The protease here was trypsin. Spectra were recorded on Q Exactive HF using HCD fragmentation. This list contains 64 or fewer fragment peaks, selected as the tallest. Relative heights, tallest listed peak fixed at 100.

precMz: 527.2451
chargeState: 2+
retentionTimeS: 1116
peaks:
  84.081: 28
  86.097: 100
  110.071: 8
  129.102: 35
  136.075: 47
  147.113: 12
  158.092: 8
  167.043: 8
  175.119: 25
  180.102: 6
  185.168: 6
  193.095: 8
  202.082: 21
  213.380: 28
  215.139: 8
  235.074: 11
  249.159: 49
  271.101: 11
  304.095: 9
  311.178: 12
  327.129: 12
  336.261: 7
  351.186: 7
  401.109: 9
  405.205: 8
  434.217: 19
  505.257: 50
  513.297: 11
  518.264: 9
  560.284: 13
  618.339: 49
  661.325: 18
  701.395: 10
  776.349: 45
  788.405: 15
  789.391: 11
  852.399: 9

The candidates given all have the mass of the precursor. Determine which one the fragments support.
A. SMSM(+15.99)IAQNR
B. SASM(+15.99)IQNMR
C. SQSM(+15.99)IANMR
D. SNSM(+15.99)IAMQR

Answer: D, SNSM(+15.99)IAMQR. Compare the matched b and y ions: 1 for A, 1 for B, 1 for C and 6 for D.

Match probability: 0.99
Annotated peaks: imm L/I 86.097; y1-NH3 158.092; y1 175.119; b2 202.082; b3-H2O 271.101; y3 434.217; y4 505.257; y5 618.339; y7-CH4SO 788.405; y7 852.399